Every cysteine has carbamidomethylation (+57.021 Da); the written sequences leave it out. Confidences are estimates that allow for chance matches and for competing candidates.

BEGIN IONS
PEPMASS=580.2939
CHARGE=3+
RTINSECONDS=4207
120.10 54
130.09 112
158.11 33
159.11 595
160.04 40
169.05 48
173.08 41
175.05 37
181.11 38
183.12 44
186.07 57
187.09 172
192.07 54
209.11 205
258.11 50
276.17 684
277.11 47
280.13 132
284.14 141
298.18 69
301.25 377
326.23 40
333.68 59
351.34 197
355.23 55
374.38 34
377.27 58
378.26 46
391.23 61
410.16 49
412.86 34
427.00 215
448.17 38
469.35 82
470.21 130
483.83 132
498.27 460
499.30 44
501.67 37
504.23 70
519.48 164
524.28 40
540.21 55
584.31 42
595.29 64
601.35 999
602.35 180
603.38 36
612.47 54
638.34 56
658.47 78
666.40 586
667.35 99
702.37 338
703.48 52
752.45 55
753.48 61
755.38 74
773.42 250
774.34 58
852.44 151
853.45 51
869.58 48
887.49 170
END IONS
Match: AHAAFPAWNATPLDTR
Match confidence: very strong
Theoretical neutral mass: 1737.8587 Da | Intensity explained: 80% | Bond coverage: 14 of 15 | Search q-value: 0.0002 | Order not fixed by the main ion series: A1-H2
Fragment annotation: 120.10: Imm-F; 158.11: y1-NH3; 159.11: Imm-W; 175.05: y1; 181.11: a2; 209.11: b2; 276.17: y2; 280.13: b3; 298.18: b6++; 301.25: y5++; 333.68: b7++; 351.34: b4; 391.23: y3; 427.00: b8++; 470.21: a5; 483.83: b9++; 498.27: b5; 499.30: b5 isotope; 504.23: y4; 519.48: b10++; 584.31: y5-NH3; 595.29: b6; 601.35: y5; 602.35: y5 isotope; 666.40: b7; 667.35: b7 isotope; 702.37: y6; 703.48: y6 isotope; 755.38: y7-H2O; 773.42: y7; 774.34: y7 isotope; 852.44: b8; 853.45: b8 isotope; 887.49: y8

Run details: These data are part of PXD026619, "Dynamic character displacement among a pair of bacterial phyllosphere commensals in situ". Species in the dataset: Rhizobium sp. Leaf68 and Sphingomonas sp. Leaf257. Protease for the digest: trypsin. Tandem mass spectra were obtained on Orbitrap Fusion by means of HCD fragmentation. Fragment m/z values are accurate only to about 0.5.